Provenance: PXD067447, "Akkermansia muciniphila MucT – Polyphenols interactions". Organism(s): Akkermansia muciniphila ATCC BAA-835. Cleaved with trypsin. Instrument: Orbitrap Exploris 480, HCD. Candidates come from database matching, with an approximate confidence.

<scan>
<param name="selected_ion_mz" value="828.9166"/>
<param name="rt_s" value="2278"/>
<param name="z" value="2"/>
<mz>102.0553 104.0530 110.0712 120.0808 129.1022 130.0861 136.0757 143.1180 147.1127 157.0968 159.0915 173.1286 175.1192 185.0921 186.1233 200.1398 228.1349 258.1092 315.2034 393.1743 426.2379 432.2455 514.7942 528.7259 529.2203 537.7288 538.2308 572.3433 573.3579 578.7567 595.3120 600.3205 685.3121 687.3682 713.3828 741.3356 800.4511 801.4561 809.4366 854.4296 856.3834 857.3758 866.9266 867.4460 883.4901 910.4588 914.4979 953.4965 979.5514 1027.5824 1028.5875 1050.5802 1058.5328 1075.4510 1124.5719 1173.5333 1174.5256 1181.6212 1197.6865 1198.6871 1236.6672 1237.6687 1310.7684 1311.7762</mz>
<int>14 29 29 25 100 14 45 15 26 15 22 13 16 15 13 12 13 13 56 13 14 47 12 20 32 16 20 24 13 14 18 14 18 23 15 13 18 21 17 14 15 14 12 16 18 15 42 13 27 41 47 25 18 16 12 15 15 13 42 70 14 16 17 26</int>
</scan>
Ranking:
#1 EAGYWAGLTLYPTSK: 99%
Calculated mass: 1655.8195 Da
Error: -0.5 ppm
Intensity explained: 28%
Backbone bonds with an ion: 8 of 14
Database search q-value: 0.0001
Protein's organism: Akkermansia muciniphila
Measured neutral mass: 1655.819 Da
Stretches of unproven order: E1-G3, G7-L8, T9-L10, P12-S14
Assigned peaks: 102.0553 a1 | 129.1022 y1-H2O | 130.0861 y1-NH3 | 136.0757 immonium Y | 147.1127 y1 | 159.0915 immonium W | 258.1092 b3 | 432.2455 y4 | 595.3120 y5 | 809.4366 y7 | 979.5514 y9 | 1050.5802 y10 | 1236.6672 y11 | 1237.6687 y11 iso1